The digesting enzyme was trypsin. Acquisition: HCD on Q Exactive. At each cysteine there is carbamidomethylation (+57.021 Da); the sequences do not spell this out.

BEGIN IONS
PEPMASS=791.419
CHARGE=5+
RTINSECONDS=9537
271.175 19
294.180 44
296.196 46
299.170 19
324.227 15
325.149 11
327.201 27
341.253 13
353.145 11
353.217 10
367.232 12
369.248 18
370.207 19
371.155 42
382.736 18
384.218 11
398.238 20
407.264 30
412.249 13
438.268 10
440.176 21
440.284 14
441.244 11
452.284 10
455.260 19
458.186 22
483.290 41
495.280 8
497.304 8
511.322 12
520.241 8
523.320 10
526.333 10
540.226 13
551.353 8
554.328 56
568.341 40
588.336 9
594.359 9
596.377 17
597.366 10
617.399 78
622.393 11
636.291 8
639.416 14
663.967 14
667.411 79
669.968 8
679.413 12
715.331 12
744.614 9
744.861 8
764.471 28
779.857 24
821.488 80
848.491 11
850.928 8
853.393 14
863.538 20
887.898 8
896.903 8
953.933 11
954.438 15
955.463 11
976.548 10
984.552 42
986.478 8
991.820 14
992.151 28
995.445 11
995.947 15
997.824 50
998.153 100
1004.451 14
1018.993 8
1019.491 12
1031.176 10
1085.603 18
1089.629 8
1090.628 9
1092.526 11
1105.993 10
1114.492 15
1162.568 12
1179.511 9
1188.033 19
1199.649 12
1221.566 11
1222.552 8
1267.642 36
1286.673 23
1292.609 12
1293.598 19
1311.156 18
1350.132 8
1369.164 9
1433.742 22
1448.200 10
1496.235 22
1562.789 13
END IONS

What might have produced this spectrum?
AIAIAAGVPVVPGTDSPISSLHEAHEFSNTYGFPIIFK (prob. 99%)

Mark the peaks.
y2 294.180
int(VPV) 296.196
int(AAGV) 299.170
int(PII) 324.227
int(AIAA) 327.201
a4 341.253
int(GVPV) 353.217
b4 369.248
int(PGTD) 371.155
y6++ 382.736
y3 407.264
b5 440.284
int(PGTDS) 458.186
b6 511.322
b7 568.341
y5 617.399
a8 639.416
b8 667.411
b9 764.471
y7 821.488
b10 863.538
y8 984.552
y27+++ 997.824
y27+++ M+1 998.153
y17++ 1018.993
y17++ M+1 1019.491
y9 1085.603
y20++ 1162.568
y10 1199.649
y22++ 1267.642
y11 1286.673
y23++ 1311.156
y12 1433.742
y27++ 1496.235
y13 1562.789

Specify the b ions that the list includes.
b4, b5, b6, b7, b8, b9 and b10.

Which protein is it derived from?
Pyruvate carboxylase (Pcx, Q3T9S7), residues 158 to 195.